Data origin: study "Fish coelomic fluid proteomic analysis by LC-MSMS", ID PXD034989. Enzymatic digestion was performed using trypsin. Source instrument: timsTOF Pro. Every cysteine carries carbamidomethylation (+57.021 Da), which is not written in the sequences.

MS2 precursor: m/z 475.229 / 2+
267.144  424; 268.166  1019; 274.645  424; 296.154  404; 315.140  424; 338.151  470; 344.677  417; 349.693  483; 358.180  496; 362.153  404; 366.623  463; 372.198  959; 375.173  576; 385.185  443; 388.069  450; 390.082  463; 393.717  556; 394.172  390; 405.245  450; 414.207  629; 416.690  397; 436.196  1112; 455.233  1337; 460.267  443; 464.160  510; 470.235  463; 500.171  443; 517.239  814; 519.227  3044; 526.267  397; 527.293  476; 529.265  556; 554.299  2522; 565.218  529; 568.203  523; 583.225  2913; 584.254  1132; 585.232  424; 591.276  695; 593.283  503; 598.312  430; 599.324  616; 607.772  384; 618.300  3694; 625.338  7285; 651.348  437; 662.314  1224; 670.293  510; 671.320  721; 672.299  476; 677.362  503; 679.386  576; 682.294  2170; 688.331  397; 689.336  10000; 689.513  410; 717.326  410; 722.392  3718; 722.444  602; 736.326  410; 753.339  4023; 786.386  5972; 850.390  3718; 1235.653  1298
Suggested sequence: VPAVM(ox)M(ox)NR (almost certain, 99%)
Modified residues: oxidation on M5 and oxidation on M6; Molecular formula: C38H68N12O12S2; Theoretical neutral mass: 948.4521 Da; Bonds covered: 5 of 7; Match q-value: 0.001; Measured neutral mass: 948.443 Da; Stretches of unproven order: M6-R8
What each peak is: 268.166 (b(3)); 372.198 (y(3)-CH4SO); 436.196 (y(3)); 565.218 (y(4)-H2O); 583.225 (y(4)); 618.300 (y(5)-CH4SO); 682.294 (y(5)); 689.336 (y(6)-CH4SO); 753.339 (y(6)); 786.386 (y(7)-CH4SO); 850.390 (y(7))